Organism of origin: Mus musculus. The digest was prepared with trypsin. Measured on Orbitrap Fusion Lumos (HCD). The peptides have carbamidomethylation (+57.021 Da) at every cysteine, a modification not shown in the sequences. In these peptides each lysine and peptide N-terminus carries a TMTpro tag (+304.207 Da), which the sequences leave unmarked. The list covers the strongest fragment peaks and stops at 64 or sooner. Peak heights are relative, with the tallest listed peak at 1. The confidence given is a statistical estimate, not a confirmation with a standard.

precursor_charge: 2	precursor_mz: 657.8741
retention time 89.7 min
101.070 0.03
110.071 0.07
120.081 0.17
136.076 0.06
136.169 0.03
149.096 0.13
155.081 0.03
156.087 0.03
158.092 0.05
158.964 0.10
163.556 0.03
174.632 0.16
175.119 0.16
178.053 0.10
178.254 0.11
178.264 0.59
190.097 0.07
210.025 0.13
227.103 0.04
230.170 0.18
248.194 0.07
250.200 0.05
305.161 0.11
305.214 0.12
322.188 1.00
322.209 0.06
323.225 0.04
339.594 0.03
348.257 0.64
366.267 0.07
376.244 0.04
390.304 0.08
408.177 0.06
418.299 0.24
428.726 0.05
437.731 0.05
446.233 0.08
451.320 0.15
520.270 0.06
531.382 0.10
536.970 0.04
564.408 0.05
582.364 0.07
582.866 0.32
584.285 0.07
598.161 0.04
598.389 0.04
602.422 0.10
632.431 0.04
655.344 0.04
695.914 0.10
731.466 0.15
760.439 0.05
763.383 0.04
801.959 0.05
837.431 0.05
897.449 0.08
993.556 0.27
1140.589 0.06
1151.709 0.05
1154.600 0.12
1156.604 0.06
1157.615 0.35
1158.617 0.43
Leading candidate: LLAEFDFR
Confidence in the match: confident, 99%
Other possibilities: none
Mods: only the fixed ones
Molecular formula: C56[13C]7H96N12[15N]2O16
Monoisotopic mass: 1313.7304 Da
Explained intensity: 34%
Bonds covered: 6 of 7
Species: Mus musculus
Precursor neutral mass: 1313.734 Da
Residues whose order the peaks leave open: F5-D6
What each peak is: 322.19 [y2], 993.56 [b6], 418.30 [b1], 120.08 [immonium F], 175.12 [y1], 731.47 [b4], 305.21 [tag ion], 305.16 [y2-NH3], 602.42 [b3], 531.38 [b2], 897.45 [y7], 390.30 [a1], 584.29 [y4], 158.09 [y1-NH3]